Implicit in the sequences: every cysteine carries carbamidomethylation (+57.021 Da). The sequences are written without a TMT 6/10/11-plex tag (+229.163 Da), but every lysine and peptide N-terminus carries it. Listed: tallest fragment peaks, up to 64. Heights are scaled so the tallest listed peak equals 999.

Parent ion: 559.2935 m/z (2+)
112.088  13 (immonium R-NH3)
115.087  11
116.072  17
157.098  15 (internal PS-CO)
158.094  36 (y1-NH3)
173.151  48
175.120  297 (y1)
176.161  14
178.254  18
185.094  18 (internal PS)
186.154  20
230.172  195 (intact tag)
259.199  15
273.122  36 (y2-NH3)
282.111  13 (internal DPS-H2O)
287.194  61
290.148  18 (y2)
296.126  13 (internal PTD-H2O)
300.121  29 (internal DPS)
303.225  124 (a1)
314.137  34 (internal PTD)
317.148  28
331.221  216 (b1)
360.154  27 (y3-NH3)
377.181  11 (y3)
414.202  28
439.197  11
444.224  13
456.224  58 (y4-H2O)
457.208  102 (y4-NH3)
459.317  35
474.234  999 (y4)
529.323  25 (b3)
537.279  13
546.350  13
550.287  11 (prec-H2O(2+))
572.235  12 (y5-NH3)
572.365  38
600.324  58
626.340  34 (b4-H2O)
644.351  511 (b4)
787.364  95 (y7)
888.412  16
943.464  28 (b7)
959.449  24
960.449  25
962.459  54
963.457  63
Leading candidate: TPTDPSDR - 0.99
Modified residues: only the fixed ones; Molecular formula: C43[13C]4H77N12[15N]O18; Calculated monoisotopic mass: 1116.5614 Da; Error: +9.9 ppm; Cleavages seen: 6 of 7; From protein: LPXTG-motif cell wall anchor domain protein (Dhaf_4303, B8FUN8); Precursor neutral mass: 1116.572 Da; Order taken from the database: P2-T3

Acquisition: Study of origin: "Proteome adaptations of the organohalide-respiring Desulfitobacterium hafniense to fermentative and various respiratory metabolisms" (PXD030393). In terms of species, the sample is from Desulfitobacterium hafniense DCB-2. Sample details: strain: DCB-2; material: cells; extract: OFF-Gel peptide fraction; fraction: 01. Peptides were produced with trypsin as the protease. Mass spectrometer: Orbitrap Fusion Lumos. Fragmentation method: HCD.